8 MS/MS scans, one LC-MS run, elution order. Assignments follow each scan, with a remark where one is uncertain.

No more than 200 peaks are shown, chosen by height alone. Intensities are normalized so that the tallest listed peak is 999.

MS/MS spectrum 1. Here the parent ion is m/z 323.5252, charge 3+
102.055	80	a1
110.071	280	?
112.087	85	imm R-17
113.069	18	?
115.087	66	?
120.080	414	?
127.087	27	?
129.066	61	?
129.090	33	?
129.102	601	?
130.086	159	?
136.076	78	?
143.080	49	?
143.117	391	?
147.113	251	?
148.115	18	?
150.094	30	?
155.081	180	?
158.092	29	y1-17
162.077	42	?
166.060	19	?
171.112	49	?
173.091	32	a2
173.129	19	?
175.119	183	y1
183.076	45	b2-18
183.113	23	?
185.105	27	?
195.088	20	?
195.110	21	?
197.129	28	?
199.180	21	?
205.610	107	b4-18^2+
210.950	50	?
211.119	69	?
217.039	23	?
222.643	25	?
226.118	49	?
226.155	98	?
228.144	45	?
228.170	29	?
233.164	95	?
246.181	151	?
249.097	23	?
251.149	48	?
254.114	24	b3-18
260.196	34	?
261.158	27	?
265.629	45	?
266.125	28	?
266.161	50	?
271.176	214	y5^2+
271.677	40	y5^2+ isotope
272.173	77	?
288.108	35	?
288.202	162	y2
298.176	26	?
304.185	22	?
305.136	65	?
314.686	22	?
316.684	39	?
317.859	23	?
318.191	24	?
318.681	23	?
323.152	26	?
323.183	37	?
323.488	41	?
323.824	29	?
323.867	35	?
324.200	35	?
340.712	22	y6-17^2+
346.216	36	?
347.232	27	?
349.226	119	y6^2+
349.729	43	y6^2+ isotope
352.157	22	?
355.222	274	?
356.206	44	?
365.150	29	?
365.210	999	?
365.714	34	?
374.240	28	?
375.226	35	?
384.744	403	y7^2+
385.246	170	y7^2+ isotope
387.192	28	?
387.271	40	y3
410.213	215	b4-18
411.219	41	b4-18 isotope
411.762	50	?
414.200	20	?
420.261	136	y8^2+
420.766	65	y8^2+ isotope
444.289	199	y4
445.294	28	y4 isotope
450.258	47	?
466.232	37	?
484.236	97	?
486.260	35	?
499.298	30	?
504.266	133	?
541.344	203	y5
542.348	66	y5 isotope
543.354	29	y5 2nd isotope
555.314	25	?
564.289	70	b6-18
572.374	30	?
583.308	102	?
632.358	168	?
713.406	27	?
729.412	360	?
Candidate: EAARPGVLR
Confidence in the match: 99%
Modified residues: none
Calculated monoisotopic mass: 967.5563 Da
Error: -2.6 ppm
Backbone bonds with an ion: 8 of 8
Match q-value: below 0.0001

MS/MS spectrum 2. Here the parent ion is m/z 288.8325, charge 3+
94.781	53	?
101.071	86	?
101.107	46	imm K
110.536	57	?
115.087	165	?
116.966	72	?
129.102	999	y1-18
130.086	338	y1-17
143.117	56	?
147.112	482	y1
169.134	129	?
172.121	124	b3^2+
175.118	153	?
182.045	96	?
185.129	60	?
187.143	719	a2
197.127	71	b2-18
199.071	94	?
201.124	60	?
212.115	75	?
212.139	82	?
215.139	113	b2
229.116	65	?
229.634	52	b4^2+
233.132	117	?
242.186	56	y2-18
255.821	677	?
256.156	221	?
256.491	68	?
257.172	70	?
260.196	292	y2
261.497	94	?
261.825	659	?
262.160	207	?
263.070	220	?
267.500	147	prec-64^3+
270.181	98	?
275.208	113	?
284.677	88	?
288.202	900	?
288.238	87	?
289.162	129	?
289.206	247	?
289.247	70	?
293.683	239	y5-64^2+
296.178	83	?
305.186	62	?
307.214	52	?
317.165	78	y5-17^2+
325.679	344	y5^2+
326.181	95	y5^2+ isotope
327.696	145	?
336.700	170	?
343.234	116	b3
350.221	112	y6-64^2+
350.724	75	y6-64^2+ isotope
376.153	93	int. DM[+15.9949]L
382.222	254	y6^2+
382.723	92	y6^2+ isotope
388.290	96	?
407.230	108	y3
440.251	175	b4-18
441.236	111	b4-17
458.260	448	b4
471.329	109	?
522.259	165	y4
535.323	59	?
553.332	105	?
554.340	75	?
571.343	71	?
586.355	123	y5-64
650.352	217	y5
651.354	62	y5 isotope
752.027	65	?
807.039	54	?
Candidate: TIKDM[+15.9949]LK
Confidence in the match: 70%
Other contenders: KTLDM[+15.9949]IK, 25%
Different peptides fit this precursor.

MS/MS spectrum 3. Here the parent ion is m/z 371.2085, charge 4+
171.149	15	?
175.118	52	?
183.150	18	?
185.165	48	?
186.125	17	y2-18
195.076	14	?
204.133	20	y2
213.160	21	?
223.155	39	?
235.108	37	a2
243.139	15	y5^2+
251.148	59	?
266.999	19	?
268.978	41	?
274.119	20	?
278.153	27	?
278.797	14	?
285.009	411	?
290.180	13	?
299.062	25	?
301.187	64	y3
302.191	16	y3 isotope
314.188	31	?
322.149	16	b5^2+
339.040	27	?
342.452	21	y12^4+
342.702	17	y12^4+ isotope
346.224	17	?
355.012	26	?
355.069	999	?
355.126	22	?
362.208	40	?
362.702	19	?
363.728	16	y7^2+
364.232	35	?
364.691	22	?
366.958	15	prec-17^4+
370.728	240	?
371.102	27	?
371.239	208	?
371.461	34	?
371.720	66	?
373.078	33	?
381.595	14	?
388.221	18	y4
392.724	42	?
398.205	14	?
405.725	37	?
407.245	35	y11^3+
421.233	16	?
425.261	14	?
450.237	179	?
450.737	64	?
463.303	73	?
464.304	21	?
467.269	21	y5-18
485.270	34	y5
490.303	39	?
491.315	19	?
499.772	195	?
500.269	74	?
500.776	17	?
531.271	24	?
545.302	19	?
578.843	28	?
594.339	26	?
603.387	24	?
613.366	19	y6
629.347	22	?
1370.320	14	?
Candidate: DFHKDILKPSPGK
Confidence in the match: 90%
Modified residues: none
Calculated monoisotopic mass: 1480.8038 Da
Error: +0.7 ppm
Backbone bonds with an ion: 9 of 12
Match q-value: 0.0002
Protein: Transporter (Slc6a6, G3GS17)
Residues: 22-34

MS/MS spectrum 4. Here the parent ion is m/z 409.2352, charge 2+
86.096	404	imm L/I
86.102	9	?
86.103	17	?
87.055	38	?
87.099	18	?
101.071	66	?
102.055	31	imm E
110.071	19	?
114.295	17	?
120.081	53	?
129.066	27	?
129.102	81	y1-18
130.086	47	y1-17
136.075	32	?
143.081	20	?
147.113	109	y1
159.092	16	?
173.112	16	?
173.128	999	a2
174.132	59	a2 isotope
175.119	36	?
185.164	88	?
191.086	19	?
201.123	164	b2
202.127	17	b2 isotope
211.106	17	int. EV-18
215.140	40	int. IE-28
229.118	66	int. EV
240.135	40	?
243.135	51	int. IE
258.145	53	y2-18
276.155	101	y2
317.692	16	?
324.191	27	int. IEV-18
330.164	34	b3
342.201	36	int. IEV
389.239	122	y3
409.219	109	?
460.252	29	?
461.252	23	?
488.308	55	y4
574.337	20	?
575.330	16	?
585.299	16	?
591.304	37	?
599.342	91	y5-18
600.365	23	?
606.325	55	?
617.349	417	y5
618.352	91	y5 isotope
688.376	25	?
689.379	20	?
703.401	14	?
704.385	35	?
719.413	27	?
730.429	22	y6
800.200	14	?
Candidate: SIEVIEK
Confidence in the match: 99%
Modified residues: none
Calculated monoisotopic mass: 816.4593 Da
Error: -4.2 ppm
Backbone bonds with an ion: 6 of 6
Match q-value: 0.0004
Protein: Nuclear autoantigenic sperm protein (Nasp, A0A8C2QDE0)
Residues: 592-598

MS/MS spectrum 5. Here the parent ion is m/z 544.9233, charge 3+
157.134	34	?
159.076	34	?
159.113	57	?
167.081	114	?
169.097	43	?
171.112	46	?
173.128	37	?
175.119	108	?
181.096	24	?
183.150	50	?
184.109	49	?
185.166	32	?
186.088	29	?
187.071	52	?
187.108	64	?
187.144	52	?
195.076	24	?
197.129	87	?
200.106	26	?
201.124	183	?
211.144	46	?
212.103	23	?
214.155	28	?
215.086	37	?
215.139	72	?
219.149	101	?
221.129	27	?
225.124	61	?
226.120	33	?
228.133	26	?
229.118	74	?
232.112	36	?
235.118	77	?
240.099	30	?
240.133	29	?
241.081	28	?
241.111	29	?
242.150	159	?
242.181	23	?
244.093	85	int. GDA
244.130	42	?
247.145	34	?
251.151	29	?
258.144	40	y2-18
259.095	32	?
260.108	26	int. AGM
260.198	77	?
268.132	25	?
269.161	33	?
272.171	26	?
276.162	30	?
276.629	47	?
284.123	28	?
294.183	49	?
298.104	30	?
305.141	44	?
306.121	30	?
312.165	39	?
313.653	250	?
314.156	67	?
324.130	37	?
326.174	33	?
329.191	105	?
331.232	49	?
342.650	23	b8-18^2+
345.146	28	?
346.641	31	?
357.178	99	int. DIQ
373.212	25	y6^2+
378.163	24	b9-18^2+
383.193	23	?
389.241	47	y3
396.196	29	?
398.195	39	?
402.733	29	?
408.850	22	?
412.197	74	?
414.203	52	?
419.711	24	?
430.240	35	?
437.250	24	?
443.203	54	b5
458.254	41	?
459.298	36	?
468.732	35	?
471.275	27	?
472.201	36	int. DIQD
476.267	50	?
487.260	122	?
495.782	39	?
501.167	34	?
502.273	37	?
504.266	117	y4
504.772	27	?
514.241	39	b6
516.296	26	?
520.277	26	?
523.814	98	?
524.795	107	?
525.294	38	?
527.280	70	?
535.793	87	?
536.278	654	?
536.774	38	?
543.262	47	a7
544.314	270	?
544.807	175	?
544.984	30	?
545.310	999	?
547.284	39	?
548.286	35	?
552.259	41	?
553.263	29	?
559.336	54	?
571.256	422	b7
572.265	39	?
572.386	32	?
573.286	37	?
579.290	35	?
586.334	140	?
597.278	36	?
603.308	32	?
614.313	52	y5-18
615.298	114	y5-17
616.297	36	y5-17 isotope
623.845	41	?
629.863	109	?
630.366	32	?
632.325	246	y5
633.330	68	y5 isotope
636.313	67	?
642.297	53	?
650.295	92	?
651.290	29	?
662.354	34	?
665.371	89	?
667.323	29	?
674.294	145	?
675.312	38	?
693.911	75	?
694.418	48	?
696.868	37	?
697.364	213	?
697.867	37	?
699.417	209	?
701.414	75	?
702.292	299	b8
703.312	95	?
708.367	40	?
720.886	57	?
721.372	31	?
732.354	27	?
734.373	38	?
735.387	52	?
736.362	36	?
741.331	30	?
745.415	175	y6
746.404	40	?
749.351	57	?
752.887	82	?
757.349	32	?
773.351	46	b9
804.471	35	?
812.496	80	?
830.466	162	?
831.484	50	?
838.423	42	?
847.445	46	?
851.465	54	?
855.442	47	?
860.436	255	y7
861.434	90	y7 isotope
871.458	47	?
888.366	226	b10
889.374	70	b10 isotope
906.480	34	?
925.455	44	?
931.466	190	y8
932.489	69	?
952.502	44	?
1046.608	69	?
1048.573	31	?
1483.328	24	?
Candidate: GGRGDAGMADIQDLEK
Confidence in the match: 99%
Modified residues: none
Calculated monoisotopic mass: 1631.7573 Da
Error: -5.7 ppm
Backbone bonds with an ion: 9 of 15
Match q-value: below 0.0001

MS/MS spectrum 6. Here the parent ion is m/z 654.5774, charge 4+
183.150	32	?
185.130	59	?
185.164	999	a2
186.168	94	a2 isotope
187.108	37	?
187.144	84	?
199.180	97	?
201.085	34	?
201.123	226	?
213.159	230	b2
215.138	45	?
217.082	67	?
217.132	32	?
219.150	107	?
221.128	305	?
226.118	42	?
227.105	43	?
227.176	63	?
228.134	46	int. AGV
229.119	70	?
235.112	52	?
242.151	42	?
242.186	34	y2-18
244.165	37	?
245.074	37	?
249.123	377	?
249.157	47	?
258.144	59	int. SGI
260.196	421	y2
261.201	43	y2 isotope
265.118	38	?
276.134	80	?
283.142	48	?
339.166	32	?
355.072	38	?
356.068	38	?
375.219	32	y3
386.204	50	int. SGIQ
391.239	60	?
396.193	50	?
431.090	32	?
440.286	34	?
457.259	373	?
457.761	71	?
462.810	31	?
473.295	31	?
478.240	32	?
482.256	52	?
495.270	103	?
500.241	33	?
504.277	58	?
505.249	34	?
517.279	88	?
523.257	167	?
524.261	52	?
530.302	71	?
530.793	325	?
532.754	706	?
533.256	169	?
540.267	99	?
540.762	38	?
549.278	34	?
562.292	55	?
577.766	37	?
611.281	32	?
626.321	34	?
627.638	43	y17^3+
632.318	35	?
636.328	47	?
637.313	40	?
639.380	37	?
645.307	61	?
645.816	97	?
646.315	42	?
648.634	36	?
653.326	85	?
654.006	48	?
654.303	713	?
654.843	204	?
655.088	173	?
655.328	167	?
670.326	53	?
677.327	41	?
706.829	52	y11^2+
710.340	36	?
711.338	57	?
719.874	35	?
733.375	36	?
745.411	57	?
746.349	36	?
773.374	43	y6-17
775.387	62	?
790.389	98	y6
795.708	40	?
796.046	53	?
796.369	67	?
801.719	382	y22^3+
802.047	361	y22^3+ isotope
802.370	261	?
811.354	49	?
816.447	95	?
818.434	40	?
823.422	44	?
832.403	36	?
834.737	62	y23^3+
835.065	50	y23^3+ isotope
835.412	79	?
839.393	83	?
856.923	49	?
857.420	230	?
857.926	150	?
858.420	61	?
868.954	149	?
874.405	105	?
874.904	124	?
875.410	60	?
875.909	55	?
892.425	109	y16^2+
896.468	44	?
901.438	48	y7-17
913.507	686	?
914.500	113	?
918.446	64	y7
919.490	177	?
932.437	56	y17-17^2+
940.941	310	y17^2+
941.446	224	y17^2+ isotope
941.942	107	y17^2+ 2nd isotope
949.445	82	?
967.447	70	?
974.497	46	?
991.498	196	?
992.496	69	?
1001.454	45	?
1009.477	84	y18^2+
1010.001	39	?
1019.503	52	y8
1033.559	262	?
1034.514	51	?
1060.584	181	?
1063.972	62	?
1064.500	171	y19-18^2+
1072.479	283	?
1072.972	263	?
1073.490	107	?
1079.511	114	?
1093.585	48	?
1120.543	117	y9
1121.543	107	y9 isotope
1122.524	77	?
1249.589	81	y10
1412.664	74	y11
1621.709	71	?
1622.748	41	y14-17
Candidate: LVSGIQHPGSAGVYETTQHFMDIK
Confidence in the match: 98%
Modified residues: none
Calculated monoisotopic mass: 2614.2850 Da
Error: -1.7 ppm
Backbone bonds with an ion: 13 of 23
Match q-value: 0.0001

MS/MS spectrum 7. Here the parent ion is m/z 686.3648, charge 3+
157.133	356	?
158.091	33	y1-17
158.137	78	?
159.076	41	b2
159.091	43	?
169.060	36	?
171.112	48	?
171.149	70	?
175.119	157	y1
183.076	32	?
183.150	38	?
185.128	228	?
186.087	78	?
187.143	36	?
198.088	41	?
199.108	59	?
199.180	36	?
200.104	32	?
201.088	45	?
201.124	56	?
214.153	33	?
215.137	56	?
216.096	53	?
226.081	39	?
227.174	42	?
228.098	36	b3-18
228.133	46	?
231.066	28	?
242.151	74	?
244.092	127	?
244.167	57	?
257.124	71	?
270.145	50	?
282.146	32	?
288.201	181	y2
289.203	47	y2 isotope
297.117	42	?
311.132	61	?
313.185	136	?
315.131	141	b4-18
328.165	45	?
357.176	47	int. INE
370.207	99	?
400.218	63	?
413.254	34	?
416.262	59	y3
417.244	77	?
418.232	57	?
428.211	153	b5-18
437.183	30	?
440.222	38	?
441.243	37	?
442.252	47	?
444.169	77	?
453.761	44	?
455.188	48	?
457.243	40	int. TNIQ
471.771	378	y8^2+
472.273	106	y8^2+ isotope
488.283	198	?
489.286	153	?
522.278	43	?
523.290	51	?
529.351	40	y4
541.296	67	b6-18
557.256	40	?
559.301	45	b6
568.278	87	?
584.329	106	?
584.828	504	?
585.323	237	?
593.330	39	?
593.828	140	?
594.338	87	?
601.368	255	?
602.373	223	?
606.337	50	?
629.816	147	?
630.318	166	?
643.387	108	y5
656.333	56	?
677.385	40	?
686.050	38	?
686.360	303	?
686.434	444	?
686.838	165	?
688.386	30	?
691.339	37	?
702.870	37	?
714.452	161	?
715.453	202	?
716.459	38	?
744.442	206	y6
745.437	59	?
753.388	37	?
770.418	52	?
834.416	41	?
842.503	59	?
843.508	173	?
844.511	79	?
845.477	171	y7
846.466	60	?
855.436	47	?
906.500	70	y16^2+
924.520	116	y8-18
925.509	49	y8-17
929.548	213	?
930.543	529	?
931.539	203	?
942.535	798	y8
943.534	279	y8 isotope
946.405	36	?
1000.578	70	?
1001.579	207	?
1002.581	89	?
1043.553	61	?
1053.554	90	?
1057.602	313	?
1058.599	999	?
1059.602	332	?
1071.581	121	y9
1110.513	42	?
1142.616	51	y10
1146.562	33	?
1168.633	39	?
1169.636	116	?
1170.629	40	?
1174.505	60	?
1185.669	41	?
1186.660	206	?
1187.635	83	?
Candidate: ASSSILINEAEPTTNIQIR
Confidence in the match: 99%
Modified residues: none
Calculated monoisotopic mass: 2056.0800 Da
Error: -3.6 ppm
Backbone bonds with an ion: 13 of 18
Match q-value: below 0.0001
Protein: NSFL1 cofactor p47 (Nsfl1c, G3H6Y6)
Residues: 285-303
Looks chimeric with: ALQGASQIIAEIR (2+, m/z 685.39): 185.128 [b2], 313.185 [b3], 370.207 [b4], 417.244 [y3], 441.243 [b5], 488.283 [y4], 601.368 [y5], 656.333 [b7], 714.452 [y6], 929.548 [y8], 1000.578 [y9], 1057.602 [y10]

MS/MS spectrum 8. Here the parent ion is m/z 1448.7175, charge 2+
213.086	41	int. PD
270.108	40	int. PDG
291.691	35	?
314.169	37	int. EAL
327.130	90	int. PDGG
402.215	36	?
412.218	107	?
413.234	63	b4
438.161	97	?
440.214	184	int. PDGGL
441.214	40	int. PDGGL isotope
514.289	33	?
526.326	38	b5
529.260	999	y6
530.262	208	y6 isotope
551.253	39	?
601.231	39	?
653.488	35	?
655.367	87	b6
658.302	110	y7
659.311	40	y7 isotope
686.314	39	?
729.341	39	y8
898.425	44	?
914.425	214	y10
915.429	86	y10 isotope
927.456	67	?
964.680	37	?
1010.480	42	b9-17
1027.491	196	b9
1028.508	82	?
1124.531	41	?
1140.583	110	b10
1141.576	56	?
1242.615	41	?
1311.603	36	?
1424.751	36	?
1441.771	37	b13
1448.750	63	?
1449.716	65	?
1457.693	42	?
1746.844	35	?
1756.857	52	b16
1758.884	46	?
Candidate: LVEALEENELTSLAEDLLGQAEPDGGLA
Confidence in the match: 90%
Modified residues: none
Calculated monoisotopic mass: 2895.4237 Da
Error: -1.1 ppm
Backbone bonds with an ion: 11 of 27
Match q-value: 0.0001

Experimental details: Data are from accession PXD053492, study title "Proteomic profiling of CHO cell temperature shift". The sample derives from Cricetulus griseus. The sample: strain: CHO-K1 (monoclonal antibody producing); material: cells; medium: SFM-II; treatment: temperature shift to 31 °C. Digestion protease: trypsin. Which instrument and fragmentation? Orbitrap Eclipse and HCD.